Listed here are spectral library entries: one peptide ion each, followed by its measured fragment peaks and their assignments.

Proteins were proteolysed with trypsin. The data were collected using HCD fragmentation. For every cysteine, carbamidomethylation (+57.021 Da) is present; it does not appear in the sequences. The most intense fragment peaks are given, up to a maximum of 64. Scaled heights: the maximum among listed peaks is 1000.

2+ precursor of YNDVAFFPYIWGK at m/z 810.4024
152.432=71
159.092=151 = imm(W)
186.124=80 = y2-H2O
187.108=120 = y2-NH3
201.124=95
202.083=153 = ND-CO internal
204.133=133 = y2
219.113=99 = AF internal
223.109=62
229.482=83
230.079=123 = ND internal
233.093=202
233.128=104 = PY-CO internal
246.498=63
261.090=132 = b2-NH3
261.124=271 = PY internal
278.113=323 = b2
295.143=71 = FF internal
312.124=71
329.148=159 = NDV internal
374.207=271 = PYI internal
376.115=189 = b3-NH3
390.214=548 = y3
393.141=1000 = b3
400.183=80 = NDVA internal
429.178=91
447.189=155
466.768=76
501.209=87
503.302=172 = y4
763.416=560 = y6
910.486=274 = y7
911.500=124
1007.531=146
1057.564=228 = y8
1058.537=94
1128.588=316 = y9
Confidence: 99%